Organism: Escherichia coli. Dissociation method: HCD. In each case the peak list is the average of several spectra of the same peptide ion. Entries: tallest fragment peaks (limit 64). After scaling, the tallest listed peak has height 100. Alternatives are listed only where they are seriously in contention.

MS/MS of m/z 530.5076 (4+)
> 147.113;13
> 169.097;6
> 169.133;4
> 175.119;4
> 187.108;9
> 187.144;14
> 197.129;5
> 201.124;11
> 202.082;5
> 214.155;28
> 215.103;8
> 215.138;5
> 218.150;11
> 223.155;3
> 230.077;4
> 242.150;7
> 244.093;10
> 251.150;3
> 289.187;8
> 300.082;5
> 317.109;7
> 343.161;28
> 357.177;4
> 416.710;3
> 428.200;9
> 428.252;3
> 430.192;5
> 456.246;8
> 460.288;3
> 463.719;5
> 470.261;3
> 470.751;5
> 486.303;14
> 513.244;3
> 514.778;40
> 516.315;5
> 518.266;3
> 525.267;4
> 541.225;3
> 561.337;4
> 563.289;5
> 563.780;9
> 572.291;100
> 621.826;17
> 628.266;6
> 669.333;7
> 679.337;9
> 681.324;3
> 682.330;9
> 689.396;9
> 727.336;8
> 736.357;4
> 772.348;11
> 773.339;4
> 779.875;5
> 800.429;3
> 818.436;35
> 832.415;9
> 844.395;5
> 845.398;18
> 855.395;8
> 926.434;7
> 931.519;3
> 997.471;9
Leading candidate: VDQLSNDVNAM(+15.99)RS(+42.01)DVQAAK
ID confidence: strong
Elemental formula: C85H143N27O34S; Calculated mass: 2118.0011 Da; Explained intensity: 23%; Protein match: Major outer membrane lipoprotein Lpp (lpp, P69776); Species: Escherichia coli; Stretches of unproven order: V1-D2, S5-D7, V8-D14, V15-Q16
Interpreted peaks: {"y1": 147.113, "y2": 218.150, "y3": 289.187, "y5": 516.315, "b2": 215.103, "b3": 343.161, "b4": 456.246, "b7": 772.348, "y2-NH3": 201.124, "y14-H2O++": 779.875, "b5-H2O": 525.267, "a2": 187.108, "a4": 428.252, "int. SND": 317.109, "int. DQL": 357.177, "int. LSND": 430.192, "b7 M+1": 773.339}